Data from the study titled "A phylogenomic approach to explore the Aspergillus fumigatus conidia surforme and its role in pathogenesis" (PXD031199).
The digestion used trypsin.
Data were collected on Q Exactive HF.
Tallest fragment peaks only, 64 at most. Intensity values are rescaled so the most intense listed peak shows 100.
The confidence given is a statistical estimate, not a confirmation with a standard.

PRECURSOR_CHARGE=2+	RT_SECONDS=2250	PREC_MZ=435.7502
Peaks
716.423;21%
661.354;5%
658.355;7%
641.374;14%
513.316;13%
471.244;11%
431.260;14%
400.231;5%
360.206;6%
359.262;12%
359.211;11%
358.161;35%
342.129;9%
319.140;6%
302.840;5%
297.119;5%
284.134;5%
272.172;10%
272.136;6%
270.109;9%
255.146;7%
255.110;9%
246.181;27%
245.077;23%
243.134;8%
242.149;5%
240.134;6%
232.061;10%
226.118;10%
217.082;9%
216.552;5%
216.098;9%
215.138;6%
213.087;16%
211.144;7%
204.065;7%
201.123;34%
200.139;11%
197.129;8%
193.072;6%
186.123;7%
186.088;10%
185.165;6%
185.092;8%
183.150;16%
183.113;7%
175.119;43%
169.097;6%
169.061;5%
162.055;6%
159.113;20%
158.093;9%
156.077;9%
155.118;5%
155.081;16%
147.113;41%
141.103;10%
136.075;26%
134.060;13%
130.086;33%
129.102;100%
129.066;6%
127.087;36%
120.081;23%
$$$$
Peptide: GPDEILVK - highly likely, 95%
PTMs: none | Elemental formula: C39H67N9O13 | Monoisotopic mass: 869.4858 Da | Share of listed intensity explained: 39% | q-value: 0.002 | Specificity: one end was not made by the enzyme | Residues whose order the peaks leave open: G1-P2, E4-I5
Peak identities: 147.11 y1; 246.18 y2; 359.26 y3; 716.42 y6; 155.08 b2; 270.11 b3; 129.10 y1-H2O; 130.09 y1-NH3; 127.09 a2; 342.13 int. PDE; 358.16 int. DEI; 471.24 int. DEIL